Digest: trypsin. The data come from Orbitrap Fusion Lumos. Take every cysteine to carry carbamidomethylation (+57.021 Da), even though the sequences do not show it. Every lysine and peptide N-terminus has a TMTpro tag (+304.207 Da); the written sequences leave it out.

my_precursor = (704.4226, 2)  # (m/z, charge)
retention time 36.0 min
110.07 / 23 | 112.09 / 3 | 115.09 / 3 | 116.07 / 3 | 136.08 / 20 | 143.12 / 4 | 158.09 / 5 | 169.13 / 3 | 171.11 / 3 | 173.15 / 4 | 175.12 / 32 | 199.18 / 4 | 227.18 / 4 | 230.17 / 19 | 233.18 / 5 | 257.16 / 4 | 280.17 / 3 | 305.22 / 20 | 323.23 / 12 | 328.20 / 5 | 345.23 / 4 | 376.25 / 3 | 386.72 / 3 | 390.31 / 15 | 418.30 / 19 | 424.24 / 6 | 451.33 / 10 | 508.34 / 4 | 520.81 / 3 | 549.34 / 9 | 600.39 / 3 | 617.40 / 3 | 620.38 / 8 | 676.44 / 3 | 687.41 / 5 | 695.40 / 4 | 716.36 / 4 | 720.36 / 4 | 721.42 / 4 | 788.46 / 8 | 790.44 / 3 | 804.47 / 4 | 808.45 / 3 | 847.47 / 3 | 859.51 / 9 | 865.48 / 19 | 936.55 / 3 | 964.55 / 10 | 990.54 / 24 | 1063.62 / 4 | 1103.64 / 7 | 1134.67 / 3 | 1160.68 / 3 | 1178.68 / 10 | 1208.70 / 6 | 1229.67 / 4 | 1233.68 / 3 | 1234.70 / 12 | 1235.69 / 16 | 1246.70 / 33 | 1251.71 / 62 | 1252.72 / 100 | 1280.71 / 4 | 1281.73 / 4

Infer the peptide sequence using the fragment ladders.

Precursor at m/z 704.4226 and 2+, hence neutral mass 1406.831 Da.

Start at 19.018 (water plus a proton) and follow the y series from the C-terminus:
y1 175.12: +156.10 = R
y3 345.23: +170.11 = a gap consistent with A + V, or G + L/I
y 600.39: +255.16 = a gap consistent with R + V
y 687.41: +87.02 = S
y 788.46: +101.05 = T
y 859.51: +71.05 = A
y 990.54: +131.03 = M
Final y -> MH+: 417.30 = L/I with the terminal +304.21

From a start of one proton (1.007), the b ions read from the N-terminal end:
b1 418.30: +417.29 = L/I with the terminal +304.21
b2 549.34: +131.04 = M
b3 620.38: +71.04 = A
b4 721.42: +101.04 = T
b5 808.45: +87.03 = S
b6 865.48: +57.03 = G
b7 964.55: +99.07 = V
b8 1063.62: +99.07 = V
b9 1134.67: +71.05 = A
MH+ - H2O - last b ion: 255.16 = a gap consistent with R + V

The complement of y 175.12 lies 99.06 from b 1134.67: V

The match is IMATSGVVAVR (calculated mass 1406.824 Da). The masses do not tell L from I, so that choice is not read from the ladders.

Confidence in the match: 0.99
Annotated peaks: imm. R-NH3 112.09; y(1)-NH3 158.09; y(1) 175.12; y(2)-NH3 257.16; intact tag 305.22; y(3)-NH3 328.20; y(3) 345.23; a(1) 390.31; b(1) 418.30; b(2) 549.34; y(6) 600.39; b(3) 620.38; y(7) 687.41; b(4) 721.42; y(8) 788.46; b(5)-H2O 790.44; b(5) 808.45; b(6)-H2O 847.47; y(9) 859.51; b(6) 865.48; a(7) 936.55; b(7) 964.55; y(10) 990.54; b(8) 1063.62; b(9) 1134.67